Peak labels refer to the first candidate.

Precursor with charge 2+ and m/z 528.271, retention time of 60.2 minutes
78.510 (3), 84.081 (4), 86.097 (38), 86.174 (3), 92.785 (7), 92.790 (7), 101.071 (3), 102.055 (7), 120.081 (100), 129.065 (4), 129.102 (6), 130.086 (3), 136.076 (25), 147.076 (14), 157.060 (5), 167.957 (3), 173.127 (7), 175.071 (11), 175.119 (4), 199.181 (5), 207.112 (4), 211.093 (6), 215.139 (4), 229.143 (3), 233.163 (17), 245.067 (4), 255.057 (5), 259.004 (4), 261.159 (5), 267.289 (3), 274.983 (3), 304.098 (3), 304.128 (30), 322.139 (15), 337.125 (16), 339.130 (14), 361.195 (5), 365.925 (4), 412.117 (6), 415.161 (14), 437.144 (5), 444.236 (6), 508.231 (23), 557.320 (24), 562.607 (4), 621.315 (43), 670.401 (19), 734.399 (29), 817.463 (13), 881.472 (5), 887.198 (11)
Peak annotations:
86.097 immonium L/I
120.081 immonium F
147.076 a_2
157.060 b_2-H2O
175.071 b_2
175.119 y_1
233.163 int(FL-CO)
261.159 int(FL)
304.128 b_3-H2O
322.139 b_3
361.195 y_2
444.236 y_3-CH4SO
508.231 y_3
557.320 y_4-CH4SO
621.315 y_4
670.401 y_5-CH4SO
734.399 y_5
817.463 y_6-CH4SO
881.472 y_6
What it could be:
1. SSFLIM[Oxidation]WR (prob. 0.99)
Bond coverage: 6 of 7; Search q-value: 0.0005; Observed mass: 1054.527 Da

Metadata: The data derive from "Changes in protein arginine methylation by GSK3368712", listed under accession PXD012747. Source organism: Homo sapiens. The digest was prepared with trypsin. Precursor fragmentation: HCD.